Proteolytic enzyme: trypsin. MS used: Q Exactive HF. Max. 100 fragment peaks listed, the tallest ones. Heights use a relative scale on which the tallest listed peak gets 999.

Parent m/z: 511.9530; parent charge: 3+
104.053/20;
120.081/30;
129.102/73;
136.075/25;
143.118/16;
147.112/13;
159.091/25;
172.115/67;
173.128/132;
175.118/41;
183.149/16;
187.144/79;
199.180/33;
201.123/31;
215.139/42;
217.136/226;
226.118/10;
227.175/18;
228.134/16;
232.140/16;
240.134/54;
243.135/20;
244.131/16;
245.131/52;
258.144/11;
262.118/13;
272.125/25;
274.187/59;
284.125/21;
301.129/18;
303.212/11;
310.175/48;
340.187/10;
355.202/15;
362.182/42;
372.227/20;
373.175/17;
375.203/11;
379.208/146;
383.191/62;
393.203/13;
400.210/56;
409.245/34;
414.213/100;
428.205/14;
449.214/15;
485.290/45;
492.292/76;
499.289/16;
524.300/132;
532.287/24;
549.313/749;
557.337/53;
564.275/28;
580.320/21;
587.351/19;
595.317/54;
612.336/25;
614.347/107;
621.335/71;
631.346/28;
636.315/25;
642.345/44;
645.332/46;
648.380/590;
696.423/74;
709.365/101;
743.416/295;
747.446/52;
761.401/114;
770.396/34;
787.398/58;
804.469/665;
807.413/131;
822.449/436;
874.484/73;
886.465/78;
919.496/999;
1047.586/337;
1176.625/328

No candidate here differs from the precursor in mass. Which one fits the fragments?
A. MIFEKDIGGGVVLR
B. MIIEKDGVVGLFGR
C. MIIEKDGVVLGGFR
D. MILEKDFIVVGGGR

B (MIIEKDGVVGLFGR).

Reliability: near certain
Peak identities:
104.053: imm. M
120.081: imm. F
175.118: y1
199.180: internal-II-CO
215.139: internal-IE-CO
217.136: a2
227.175: internal-II
232.140: y2
240.134: internal-EK-H2O
243.135: internal-IE
245.131: b2
258.144: internal-EK
272.125: internal-DGV
362.182: y3-NH3
375.203: internal-GLFG
379.208: y3
492.292: y4
524.300: y10 2+
532.287: y5-NH3
549.313: y5
648.380: y6
747.446: y7
787.398: b7
804.469: y8
886.465: b8
919.496: y9
1047.586: y10
1176.625: y11